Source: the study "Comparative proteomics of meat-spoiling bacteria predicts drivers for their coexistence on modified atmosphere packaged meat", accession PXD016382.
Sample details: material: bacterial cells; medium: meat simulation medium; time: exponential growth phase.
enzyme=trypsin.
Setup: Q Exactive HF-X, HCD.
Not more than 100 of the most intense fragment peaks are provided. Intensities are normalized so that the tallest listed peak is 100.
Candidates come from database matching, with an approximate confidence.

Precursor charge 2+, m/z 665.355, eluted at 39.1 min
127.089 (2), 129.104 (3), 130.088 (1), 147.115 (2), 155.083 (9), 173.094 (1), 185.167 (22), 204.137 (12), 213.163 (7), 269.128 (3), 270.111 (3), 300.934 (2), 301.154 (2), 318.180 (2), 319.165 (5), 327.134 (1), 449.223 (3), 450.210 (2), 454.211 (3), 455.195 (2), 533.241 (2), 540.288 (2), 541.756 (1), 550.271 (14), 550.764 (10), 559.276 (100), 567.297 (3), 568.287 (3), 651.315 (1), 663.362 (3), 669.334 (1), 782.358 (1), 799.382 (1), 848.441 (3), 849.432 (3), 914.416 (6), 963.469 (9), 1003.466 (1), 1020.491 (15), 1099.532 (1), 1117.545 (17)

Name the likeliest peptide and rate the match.
- LVPGN[Deamidated]GQITMNGK (0.95)

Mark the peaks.
127.089,internal PG-CO
129.104,y1-H2O
130.088,y1-NH3
147.115,y1
155.083,internal PG
185.167,a2
204.137,y2
213.163,b2
270.111,internal PGN[Deamidated]
301.154,y3-NH3
318.180,y3
327.134,internal PGN[Deamidated]G
449.223,y4
455.195,internal PGN[Deamidated]GQ
533.241,y5-NH3
550.271,y5
550.764,y11-NH3++
559.276,y11++
663.362,y6
848.441,y8
963.469,y9
1003.466,y10-NH3
1020.491,y10
1099.532,y11-H2O
1117.545,y11

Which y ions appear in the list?
y1, y2, y3, y4, y5, y6, y8, y9, y10 and y11.

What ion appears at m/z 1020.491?
m/z: 1020.491 | Ion: y10 | Description: the last 10 residues (GNGQITMNGK), charge 1+

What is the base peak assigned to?
The ion y11++ accounts for m/z 559.276: the last 11 residues (PGNGQITMNGK), charge 2+.